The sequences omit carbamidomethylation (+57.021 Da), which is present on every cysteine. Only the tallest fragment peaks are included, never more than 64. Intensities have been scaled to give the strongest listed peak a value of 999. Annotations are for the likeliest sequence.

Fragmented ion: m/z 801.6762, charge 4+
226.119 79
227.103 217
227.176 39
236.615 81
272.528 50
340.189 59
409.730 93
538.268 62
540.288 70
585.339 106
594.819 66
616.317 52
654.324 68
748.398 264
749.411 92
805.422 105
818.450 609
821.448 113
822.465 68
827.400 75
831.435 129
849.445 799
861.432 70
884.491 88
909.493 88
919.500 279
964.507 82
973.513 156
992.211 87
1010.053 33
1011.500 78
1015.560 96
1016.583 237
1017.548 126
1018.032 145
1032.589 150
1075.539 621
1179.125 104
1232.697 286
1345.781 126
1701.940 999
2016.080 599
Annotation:
m/z 226.12: internal-PQ
m/z 227.10: internal-PE
m/z 227.18: internal-LL
m/z 340.19: internal-PEI
m/z 409.73: y7++
m/z 538.27: b9++
m/z 585.34: b5
m/z 594.82: b10++
m/z 748.40: b6
m/z 818.45: y7
m/z 821.45: a7
m/z 831.44: b7-H2O
m/z 849.45: b7
m/z 919.50: y8
m/z 964.51: y17-NH3++
m/z 1015.56: y9-NH3
m/z 1032.59: y9
m/z 1075.54: b9
m/z 1232.70: y11
m/z 1345.78: y12
m/z 1701.94: y15
m/z 2016.08: y18
What it could be:
  SERVLYTPEIAENPQMLSLLTPFQNKGK - 90%
Modifications: none; Formula: C143H231N37O44S; Theoretical neutral mass: 3202.6696 Da; Precursor mass error: +1.9 ppm; Cleavages seen: 11 of 27; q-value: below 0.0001; Observed mass: 3202.676 Da; Order not fixed by the main ion series: S1-L5, P8-E9, A11-N13, P14-M16, S18-L19, P22-K28

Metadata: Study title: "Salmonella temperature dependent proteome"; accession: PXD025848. Taxon: Salmonella enterica subsp. enterica serovar Typhimurium str. 14028S. Conditions of this sample: strain: 14028s (NCTC 12023); genotype: wild type; material: whole cell lysate; treatment: growth temperature 20 °C; medium: LB medium. The protease here was trypsin. Data were collected on Q Exactive.